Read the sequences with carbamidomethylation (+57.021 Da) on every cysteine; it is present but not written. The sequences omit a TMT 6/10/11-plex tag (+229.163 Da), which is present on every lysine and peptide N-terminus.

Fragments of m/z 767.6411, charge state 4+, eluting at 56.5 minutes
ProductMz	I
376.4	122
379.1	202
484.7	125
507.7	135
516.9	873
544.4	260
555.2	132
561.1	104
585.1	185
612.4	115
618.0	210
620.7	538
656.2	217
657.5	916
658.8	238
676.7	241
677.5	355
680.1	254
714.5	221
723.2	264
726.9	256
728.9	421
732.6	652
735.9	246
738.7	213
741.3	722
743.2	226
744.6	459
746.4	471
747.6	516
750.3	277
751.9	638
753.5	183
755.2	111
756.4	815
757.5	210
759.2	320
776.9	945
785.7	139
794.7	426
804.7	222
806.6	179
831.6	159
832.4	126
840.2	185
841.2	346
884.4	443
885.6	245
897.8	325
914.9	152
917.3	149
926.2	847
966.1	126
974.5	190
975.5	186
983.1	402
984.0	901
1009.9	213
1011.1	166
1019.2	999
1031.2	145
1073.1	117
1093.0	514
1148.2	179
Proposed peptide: ENALVQM(ox)ADGNQAQLAM(ox)SHLNGHK - firm
Chemical formula: C122[13C]8H213N37[15N]2O42S2
Precursor error: -0.9 ppm
Explained intensity: 42%
Bonds covered: 12 of 23
Protein: Polypyrimidine tract-binding protein 1 (PTBP1, P26599)
Position in protein: 401-424
Neutral mass: 3066.535 Da
Peak annotations:
mz,ion
376.4,y(1)
544.4,b(3)
656.2,y(16)^3
657.5,b(4)
728.9,y(18)^3
756.4,b(5)
757.5,b(5) M+1
759.2,b(12)^2
776.9,y(12)^2
794.7,b(13)^2
804.7,y(20)^3
884.4,b(6)
897.8,y(14)^2
914.9,b(15)^2
926.2,y(15)^2
984.0,y(16)^2
1019.2,y(17)^2
1093.0,y(18)^2

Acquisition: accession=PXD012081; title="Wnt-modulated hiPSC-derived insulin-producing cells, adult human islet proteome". The sample was taken from Homo sapiens. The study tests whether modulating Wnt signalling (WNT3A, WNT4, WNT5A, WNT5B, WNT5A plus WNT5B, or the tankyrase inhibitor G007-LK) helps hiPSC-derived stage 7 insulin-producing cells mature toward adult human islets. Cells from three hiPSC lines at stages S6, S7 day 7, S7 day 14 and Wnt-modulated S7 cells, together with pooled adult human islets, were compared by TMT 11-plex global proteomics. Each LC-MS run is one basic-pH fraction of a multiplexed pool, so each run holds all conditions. Protein cleavage by trypsin. For these measurements the instrument was Orbitrap Fusion and fragmentation was done by CID. Expect fragment mass errors of up to 0.5 m/z.